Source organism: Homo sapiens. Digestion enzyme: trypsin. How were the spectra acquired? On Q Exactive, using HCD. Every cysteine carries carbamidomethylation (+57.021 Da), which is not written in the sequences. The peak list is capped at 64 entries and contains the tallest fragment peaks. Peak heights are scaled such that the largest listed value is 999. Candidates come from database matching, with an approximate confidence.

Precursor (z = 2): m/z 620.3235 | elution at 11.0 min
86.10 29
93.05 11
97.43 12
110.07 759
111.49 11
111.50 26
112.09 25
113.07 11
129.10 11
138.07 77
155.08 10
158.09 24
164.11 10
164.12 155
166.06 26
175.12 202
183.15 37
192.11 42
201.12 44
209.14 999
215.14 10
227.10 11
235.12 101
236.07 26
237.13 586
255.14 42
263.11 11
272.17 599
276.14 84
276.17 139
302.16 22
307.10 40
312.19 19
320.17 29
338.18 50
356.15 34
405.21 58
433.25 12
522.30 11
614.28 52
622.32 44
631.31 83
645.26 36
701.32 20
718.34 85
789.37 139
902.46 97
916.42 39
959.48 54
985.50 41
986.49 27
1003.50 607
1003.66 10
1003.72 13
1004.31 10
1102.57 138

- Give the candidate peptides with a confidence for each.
  HVTLASPEETR
Posterior probability: 99%
Close rivals: nothing close

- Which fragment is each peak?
    175.12 y1
  276.17 y2
  405.21 y3
  631.31 y5
  718.34 y6
  789.37 y7
  902.46 y8
  1003.50 y9
  1102.57 y10
  237.13 b2
  338.18 b3
  522.30 b5
  158.09 y1-NH3
  701.32 y6-NH3
  985.50 y9-H2O
  986.49 y9-NH3
  320.17 b3-H2O
  433.25 b4-H2O
  209.14 a2
  201.12 VT internal
  215.14 TL internal
  227.10 PE internal
  356.15 PEE internal
  86.10 imm L/I
  110.07 imm H
  112.09 imm R-NH3

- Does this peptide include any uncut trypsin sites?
  Missed cleavages: none.

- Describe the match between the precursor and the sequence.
  Error +5.6 ppm vs. calculated m/z 620.3200.

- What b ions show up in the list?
  b2, b3 and b5.

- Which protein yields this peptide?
  Vasorin (VASN, Q6EMK4), residues 317 to 327.